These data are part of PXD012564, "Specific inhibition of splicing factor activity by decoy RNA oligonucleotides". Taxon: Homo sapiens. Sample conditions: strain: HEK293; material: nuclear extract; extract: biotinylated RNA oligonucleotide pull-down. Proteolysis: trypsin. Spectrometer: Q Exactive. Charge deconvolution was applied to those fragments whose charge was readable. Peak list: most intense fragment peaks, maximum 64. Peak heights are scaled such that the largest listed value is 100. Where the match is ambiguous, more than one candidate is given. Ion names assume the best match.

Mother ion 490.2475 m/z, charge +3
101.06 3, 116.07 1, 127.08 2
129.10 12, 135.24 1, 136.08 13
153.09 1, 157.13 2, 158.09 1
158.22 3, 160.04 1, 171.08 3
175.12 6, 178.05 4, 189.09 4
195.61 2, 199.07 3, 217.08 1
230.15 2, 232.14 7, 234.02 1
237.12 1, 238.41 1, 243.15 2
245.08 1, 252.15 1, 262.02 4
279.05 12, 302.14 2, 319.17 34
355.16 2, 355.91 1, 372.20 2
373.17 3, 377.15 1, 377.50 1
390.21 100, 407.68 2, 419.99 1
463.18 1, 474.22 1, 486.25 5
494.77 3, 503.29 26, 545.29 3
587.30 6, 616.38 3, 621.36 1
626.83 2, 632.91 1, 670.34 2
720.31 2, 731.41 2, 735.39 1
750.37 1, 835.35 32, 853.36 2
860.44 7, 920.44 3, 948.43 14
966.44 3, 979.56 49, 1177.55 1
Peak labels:
158.09	y(1)-NH3
175.12	y(1)
195.61	y(3)^2
243.15	y(4)-H2O^2
252.15	y(4)^2
372.20	y(3)-H2O
390.21	y(3)
503.29	y(4)
616.38	y(5)
670.34	y(10)^2
720.31	b(5)-H2O
731.41	y(6)
835.35	b(6)-H2O
853.36	b(6)
948.43	b(7)-H2O
966.44	b(7)
Putative IDs:
1. EEWRHDLLSQR	uncertain, 45%
2. EEWRHLDLSQR	outside chance, 30%
3. another sequence or form	outside chance, 25%
These differ by one swap of neighbours.
Neutral mass: 1467.721 Da